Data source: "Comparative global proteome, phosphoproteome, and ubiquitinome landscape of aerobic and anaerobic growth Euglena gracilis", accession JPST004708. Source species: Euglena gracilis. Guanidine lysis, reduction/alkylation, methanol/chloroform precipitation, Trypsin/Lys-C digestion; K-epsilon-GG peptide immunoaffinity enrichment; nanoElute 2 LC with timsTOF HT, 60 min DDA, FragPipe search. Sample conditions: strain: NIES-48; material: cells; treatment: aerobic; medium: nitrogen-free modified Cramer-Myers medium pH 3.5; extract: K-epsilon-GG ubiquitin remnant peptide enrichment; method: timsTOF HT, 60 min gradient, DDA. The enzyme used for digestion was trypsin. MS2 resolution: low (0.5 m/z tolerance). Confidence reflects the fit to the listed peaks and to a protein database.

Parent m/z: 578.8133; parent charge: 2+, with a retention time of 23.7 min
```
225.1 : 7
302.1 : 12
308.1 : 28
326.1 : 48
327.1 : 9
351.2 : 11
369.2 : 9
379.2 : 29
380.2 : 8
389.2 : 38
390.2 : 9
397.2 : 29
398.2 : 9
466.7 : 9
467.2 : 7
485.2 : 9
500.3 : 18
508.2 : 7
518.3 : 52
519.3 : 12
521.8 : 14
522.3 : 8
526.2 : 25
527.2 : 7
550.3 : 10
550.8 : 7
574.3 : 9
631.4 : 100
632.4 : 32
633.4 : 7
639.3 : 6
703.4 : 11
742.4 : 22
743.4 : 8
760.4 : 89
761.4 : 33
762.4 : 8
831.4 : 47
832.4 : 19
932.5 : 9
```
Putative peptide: [Gln->pyro-Glu]-QLTAELEK[GG]K (fairly confident)
Mods: cyclisation to pyroglutamate on the N-terminus and a diglycine remnant of ubiquitin on K8 | Theoretical neutral mass: 1155.6136 Da | Error: -1.3 ppm | Share of listed intensity explained: 83% | Bonds covered: 6 of 8 | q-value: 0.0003 | Protein match: 40S ribosomal protein S7 (A0A7L5NT10) | Residues: 84-92 | Measured neutral mass: 1155.612 Da
Ion assignments:
```
225.1 : 7 b2
302.1 : 12 unknown
308.1 : 28 b3-H2O
326.1 : 48 b3
327.1 : 9 unknown
351.2 : 11 unknown
369.2 : 9 a4
379.2 : 29 b4-H2O
380.2 : 8 unknown
389.2 : 38 y2
390.2 : 9 y2 13C
397.2 : 29 b4
398.2 : 9 b4 13C
466.7 : 9 y7^2+
467.2 : 7 unknown
485.2 : 9 unknown
500.3 : 18 y3-H2O
508.2 : 7 b5-H2O
518.3 : 52 y3
519.3 : 12 y3 13C
521.8 : 14 unknown
522.3 : 8 unknown
526.2 : 25 b5
527.2 : 7 b5 13C
550.3 : 10 unknown
550.8 : 7 unknown
574.3 : 9 unknown
631.4 : 100 y4
632.4 : 32 y4 13C
633.4 : 7 unknown
639.3 : 6 b6
703.4 : 11 unknown
742.4 : 22 y5-H2O
743.4 : 8 unknown
760.4 : 89 y5
761.4 : 33 y5 13C
762.4 : 8 unknown
831.4 : 47 y6
832.4 : 19 y6 13C
932.5 : 9 y7
```